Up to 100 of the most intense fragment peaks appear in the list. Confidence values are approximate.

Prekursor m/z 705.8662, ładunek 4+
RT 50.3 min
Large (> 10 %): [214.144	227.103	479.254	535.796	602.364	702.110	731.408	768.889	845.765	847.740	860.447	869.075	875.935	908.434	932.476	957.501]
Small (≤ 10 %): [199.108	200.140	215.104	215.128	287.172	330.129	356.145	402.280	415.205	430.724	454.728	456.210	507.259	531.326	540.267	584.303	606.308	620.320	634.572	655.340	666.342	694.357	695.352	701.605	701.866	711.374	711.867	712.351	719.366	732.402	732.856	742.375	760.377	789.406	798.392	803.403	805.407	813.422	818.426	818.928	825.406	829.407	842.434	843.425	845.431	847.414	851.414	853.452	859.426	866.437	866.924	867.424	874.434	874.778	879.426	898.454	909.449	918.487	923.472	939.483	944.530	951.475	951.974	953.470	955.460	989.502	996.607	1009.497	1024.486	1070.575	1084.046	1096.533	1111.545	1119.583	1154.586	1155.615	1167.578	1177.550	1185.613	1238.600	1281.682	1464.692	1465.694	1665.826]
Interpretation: KASPEAASTPRDPIDVDLPEEAERVK 99%
Mods: none; Molecular formula: C120H198N34O44; Precursor mass error: +2.0 ppm; Share of listed intensity explained: 68%; From protein: Protein PML (PML, P29590); Location: 401-426; Residues the ladder does not order: K1-A2, P4-E5, P10-D12, P13-I14, R24-K26
Marked peaks: 402.28 [y3], 531.33 [y4], 602.36 [y5], 731.41 [y6], 860.45 [y7], 430.72 [y7++], 957.50 [y8], 479.25 [y8++], 1070.58 [y9], 535.80 [y9++], 1185.61 [y10], 1154.59 [y21++], 845.43 [y23+++], 874.43 [y24+++], 200.14 [b2], 287.17 [b3], 584.30 [b6], 655.34 [b7], 742.38 [b8], 843.43 [b9], 606.31 [b12++], 711.37 [b14++], 768.89 [b15++], 818.43 [b16++], 875.94 [b17++], 932.48 [b18++], 842.43 [y7-H2O], 939.48 [y8-H2O], 825.41 [b9-H2O], 760.38 [b15-NH3++], 866.92 [b17-H2O++], 867.42 [b17-NH3++], 923.47 [b18-H2O++], 701.61 [p-NH3++++], 199.11 [internal-TP], 215.10 [internal-DV], 227.10 [internal-PE], 330.13 [internal-DVD], 356.15 [internal-PEE], 456.21 [internal-PEAAS], 540.27 [internal-PIDVD], 694.36 [internal-PRDPID], 818.93 [b16++ 13C], 845.77 [y23+++ 13C]

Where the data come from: organism=Homo sapiens. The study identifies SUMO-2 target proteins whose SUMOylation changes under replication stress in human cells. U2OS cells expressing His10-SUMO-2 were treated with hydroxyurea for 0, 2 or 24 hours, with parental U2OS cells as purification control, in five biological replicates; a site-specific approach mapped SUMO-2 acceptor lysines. Conditions of this sample: strain: U2OS; treatment: hydroxyurea; time: 24 h; extract: His10-SUMO-2 conjugate purification (denaturing). Proteins were digested with trypsin. Fragment ions were generated by HCD.